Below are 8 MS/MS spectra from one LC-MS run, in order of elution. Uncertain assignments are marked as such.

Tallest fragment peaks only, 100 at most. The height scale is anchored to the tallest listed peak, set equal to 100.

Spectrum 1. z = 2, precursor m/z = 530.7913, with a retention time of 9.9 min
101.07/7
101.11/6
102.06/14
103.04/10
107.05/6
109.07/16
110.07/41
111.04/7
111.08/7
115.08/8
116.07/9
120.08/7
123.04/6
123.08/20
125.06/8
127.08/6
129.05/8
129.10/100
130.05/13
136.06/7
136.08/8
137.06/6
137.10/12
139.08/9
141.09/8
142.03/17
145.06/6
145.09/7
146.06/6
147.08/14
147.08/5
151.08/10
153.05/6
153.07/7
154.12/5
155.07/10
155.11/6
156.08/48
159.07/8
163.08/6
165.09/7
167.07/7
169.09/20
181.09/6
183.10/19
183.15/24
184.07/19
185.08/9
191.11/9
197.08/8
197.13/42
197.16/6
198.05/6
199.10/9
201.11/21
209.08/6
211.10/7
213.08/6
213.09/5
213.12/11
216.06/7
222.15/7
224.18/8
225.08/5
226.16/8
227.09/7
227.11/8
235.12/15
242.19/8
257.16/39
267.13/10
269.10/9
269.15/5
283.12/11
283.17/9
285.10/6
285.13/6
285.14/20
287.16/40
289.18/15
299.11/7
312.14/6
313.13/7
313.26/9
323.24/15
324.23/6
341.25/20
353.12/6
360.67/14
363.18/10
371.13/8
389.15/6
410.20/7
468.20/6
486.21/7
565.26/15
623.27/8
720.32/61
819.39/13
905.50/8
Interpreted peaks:
| m/z | ion |
|---|---|
| 156.08 | y1 |
| 227.11 | y2 |
| 486.21 | y4 |
| 623.27 | y5 |
| 312.14 | y5(2+) |
| 720.32 | y6 |
| 360.67 | y6(2+) |
| 819.39 | y7 |
| 410.20 | y7(2+) |
| 242.19 | b2 |
| 341.25 | b3 |
| 905.50 | b8 |
| 468.20 | y4-H2O |
| 224.18 | b2-H2O |
| 323.24 | b3-H2O |
| 324.23 | b3-NH3 |
| 101.11 | a1 |
| 313.26 | a3 |
| 363.18 | PHQ internal |
| 565.26 | PHQMA internal |
| 101.07 | imm Q |
| 110.07 | imm H |
ID: KLVPHQMAH
Estimated confidence: 0.99

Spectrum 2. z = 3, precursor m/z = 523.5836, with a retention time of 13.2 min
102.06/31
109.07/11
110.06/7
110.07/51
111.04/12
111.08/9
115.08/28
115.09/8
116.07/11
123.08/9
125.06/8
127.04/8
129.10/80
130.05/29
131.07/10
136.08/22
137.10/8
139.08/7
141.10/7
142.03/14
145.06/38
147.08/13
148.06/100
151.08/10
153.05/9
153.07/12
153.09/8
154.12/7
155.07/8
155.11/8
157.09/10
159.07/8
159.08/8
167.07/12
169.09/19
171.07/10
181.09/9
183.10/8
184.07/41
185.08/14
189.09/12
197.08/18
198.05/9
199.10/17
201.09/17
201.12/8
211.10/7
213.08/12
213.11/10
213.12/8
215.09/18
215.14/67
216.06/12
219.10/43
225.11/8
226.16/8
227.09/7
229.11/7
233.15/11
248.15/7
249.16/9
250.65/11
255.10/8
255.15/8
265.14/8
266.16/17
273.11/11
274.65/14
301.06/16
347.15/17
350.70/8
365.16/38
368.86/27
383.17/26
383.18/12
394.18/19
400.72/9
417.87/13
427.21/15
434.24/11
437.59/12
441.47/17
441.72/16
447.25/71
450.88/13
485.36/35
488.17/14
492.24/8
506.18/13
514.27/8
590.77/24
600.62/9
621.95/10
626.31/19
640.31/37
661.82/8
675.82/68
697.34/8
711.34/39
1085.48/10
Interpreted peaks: none
ID: unknown

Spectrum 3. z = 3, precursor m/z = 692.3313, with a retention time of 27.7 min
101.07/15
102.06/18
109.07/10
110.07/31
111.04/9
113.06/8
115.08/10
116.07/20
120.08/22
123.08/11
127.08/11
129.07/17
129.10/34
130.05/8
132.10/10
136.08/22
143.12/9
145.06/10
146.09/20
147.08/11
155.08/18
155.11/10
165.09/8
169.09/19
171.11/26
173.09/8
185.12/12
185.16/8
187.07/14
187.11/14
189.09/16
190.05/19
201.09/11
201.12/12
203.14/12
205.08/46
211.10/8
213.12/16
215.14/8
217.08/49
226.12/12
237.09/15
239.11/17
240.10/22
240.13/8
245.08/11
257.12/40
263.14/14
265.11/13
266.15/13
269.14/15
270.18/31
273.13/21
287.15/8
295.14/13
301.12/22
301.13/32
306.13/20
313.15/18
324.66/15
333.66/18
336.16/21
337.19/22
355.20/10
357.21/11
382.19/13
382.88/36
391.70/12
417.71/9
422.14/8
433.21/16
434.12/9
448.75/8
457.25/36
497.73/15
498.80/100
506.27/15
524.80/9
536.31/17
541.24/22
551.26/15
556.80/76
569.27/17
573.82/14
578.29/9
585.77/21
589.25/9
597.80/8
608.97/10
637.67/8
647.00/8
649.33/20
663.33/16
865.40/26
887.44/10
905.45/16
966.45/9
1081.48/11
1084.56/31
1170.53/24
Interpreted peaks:
| m/z | ion |
|---|---|
| 205.08 | y2 |
| 306.13 | y3 |
| 589.25 | y6 |
| 1170.53 | y12 |
| 585.77 | y12(2+) |
| 257.12 | b2 |
| 569.27 | b6 |
| 905.45 | b10 |
| 187.07 | y2-H2O |
| 239.11 | b2-H2O |
| 240.10 | b2-NH3 |
| 551.26 | b6-H2O |
| 887.44 | b10-H2O |
| 101.07 | a1 |
| 102.06 | imm E |
ID: QQPGASPPAAPGPKDSPGETDA
Estimated confidence: 0.90

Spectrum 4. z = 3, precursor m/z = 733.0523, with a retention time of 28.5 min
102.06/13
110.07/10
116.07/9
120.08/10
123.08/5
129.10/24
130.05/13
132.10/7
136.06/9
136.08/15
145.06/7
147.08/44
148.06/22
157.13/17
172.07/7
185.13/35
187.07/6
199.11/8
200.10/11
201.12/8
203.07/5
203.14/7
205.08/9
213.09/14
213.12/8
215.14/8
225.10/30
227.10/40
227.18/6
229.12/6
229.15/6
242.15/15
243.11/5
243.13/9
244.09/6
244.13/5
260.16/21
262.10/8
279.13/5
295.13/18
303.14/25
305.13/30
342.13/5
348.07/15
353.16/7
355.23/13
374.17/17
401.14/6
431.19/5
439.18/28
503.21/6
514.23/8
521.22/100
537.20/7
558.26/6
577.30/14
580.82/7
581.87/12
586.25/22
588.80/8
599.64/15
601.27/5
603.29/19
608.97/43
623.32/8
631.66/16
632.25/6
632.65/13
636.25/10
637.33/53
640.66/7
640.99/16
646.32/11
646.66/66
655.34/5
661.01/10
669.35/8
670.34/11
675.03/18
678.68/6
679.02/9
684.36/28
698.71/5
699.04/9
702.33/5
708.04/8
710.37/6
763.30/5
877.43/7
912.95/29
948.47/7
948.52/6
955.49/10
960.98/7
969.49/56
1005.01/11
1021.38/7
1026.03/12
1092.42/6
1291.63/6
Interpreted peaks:
| m/z | ion |
|---|---|
| 147.08 | y2 |
| 260.16 | y3 |
| 225.10 | b2 |
| 353.16 | b3 |
| 588.80 | b10(2+) |
| 1291.63 | b11 |
| 646.32 | b11(2+) |
| 710.37 | b12(2+) |
| 877.43 | b15(2+) |
| 912.95 | b16(2+) |
| 969.49 | b17(2+) |
| 1026.03 | b18(2+) |
| 242.15 | y3-H2O |
| 355.23 | y4-H2O |
| 960.98 | b17-NH3(2+) |
| 110.07 | imm H |
| 120.08 | imm F |
| 136.08 | imm Y |
ID: SHQKRAPSFHDKYGNAILAG
Estimated confidence: 0.90

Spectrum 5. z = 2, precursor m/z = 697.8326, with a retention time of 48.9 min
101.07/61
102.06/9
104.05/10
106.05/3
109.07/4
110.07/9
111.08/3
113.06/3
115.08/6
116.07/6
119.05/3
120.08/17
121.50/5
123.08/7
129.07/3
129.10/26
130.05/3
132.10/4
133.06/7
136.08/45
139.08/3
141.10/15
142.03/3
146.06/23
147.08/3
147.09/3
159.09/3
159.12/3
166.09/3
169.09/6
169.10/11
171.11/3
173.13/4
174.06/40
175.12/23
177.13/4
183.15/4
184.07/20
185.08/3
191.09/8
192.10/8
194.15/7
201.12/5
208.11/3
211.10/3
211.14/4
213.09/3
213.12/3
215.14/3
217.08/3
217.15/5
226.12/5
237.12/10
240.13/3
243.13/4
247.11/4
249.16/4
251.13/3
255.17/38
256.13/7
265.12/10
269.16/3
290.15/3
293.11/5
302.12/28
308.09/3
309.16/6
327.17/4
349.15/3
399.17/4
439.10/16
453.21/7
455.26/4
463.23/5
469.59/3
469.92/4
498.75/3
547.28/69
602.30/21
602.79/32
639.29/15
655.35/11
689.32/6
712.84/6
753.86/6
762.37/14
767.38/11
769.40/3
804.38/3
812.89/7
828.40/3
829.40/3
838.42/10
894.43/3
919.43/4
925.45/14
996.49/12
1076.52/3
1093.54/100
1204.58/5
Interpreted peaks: none
ID: not identified

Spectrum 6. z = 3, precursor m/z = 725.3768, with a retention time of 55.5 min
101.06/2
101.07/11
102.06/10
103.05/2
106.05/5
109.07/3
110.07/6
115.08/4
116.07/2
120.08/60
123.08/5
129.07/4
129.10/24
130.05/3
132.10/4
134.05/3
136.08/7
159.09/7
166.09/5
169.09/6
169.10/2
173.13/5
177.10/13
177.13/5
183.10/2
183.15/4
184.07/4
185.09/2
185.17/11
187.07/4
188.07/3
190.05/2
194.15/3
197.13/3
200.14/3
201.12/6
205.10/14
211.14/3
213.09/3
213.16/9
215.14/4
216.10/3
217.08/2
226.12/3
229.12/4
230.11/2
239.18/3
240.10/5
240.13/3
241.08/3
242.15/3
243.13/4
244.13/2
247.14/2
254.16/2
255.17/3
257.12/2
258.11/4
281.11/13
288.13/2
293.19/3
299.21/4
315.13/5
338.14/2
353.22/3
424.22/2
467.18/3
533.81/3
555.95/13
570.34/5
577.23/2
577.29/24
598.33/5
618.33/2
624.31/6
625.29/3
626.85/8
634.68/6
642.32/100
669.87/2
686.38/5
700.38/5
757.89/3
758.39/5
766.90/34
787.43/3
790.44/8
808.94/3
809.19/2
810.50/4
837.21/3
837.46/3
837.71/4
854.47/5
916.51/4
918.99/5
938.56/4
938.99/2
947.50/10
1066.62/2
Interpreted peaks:
| m/z | ion |
|---|---|
| 134.05 | y1 |
| 281.11 | y2 |
| 338.14 | y3 |
| 467.18 | y4 |
| 766.90 | y13(2+) |
| 242.15 | b2 |
| 642.32 | b5 |
| 669.87 | b11(2+) |
| 790.44 | b13(2+) |
| 854.47 | b14(2+) |
| 918.99 | b15(2+) |
| 947.50 | b16(2+) |
| 577.23 | y5-H2O |
| 757.89 | y13-H2O(2+) |
| 758.39 | y13-NH3(2+) |
| 624.31 | b5-H2O |
| 625.29 | b5-NH3 |
| 938.99 | b16-NH3(2+) |
| 101.07 | a1 |
| 177.10 | GF-CO internal |
| 185.09 | DP-CO internal |
| 187.07 | EG internal |
| 205.10 | GF internal |
| 213.09 | DP internal |
| 215.14 | LE-CO internal |
| 230.11 | QE-CO internal |
| 240.10 | QE-H2O internal |
| 243.13 | LE internal |
| 254.16 | PR internal |
| 257.12 | QQ internal |
| 258.11 | QE internal |
| 102.06 | imm E |
| 120.08 | imm F |
ID: QLERDPRIKMALQQEGFD
Estimated confidence: 0.90

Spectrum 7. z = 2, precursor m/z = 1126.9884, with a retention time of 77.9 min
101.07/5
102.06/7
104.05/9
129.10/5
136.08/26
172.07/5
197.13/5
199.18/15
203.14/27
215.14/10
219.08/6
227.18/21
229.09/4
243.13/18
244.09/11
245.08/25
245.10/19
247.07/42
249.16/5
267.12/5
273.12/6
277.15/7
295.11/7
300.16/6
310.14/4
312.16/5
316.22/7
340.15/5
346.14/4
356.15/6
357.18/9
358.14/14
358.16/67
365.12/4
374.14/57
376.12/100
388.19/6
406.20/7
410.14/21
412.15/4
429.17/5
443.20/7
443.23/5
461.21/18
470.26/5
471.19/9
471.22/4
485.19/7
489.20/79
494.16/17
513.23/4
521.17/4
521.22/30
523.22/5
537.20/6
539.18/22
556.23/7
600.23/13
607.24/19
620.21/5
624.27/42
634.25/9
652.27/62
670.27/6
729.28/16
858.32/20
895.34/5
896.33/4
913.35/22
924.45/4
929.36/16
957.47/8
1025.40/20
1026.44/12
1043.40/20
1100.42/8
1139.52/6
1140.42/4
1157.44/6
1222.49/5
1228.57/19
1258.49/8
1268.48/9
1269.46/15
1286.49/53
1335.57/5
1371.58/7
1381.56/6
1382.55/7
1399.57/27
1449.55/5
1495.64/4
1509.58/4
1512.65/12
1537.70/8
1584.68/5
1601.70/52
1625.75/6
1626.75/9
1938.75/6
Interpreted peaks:
| m/z | ion |
|---|---|
| 203.14 | y2 |
| 316.22 | y3 |
| 1228.57 | y12 |
| 1601.70 | y15 |
| 247.07 | b2 |
| 376.12 | b3 |
| 489.20 | b4 |
| 652.27 | b5 |
| 1025.40 | b8 |
| 1509.58 | b12 |
| 1537.70 | y15-CH4SO |
| 1584.68 | y15-NH3 |
| 471.19 | b4-H2O |
| 634.25 | b5-H2O |
| 219.08 | a2 |
| 461.21 | a4 |
| 624.27 | a5 |
| 229.09 | NGG internal |
| 244.09 | GGE internal |
| 300.16 | GEI internal |
| 340.15 | DEL-H2O internal |
| 356.15 | EPE internal |
| 357.18 | GGEI internal |
| 358.14 | NGGE internal |
| 358.16 | DEL internal |
| 374.14 | PM(+15.99)E internal |
| 388.19 | ELY-H2O internal |
| 406.20 | ELY internal |
| 485.19 | EPEE internal |
| 521.22 | DELY internal |
| 537.20 | YPM(+15.99)E internal |
| 556.23 | PEEEA internal |
| 600.23 | PM(+15.99)EPE internal |
| 670.27 | PEEEAN internal |
| 729.28 | PM(+15.99)EPEE internal |
| 102.06 | imm E |
| 104.05 | imm M |
| 136.08 | imm Y |
ID: MDELYPM(+15.99)EPEEEANGGEILA
Estimated confidence: 0.90

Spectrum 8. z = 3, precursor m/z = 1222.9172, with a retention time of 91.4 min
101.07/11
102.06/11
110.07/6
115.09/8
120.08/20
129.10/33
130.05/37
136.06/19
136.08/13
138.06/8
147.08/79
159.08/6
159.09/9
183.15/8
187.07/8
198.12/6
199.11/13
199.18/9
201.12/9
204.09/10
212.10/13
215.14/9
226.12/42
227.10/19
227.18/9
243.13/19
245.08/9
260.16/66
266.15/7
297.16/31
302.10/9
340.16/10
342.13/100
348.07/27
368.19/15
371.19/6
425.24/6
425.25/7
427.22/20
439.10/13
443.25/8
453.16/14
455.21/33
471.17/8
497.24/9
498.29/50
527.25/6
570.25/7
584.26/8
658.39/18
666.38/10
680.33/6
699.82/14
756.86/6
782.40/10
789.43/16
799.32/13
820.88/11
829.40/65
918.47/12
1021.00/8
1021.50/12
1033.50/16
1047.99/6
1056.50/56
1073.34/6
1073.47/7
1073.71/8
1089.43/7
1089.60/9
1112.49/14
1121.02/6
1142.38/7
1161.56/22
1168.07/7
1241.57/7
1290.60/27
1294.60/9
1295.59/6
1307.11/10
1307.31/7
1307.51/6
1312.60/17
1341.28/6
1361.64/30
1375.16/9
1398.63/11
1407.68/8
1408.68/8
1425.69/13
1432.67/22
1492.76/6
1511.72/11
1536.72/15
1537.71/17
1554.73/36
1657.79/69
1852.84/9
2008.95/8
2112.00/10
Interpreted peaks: none
ID: not identified

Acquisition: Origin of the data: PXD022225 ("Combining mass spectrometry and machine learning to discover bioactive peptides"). Source species: Mus musculus. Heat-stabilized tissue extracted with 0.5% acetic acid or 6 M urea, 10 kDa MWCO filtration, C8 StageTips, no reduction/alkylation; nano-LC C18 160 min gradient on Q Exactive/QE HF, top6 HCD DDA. Conditions of this sample: material: brain; strain: C57BL/KS; genotype: Lepr db/+; health: lean control; time: age 15 weeks. The peptides were not produced by a protease digestion step. The fragmentation method was HCD.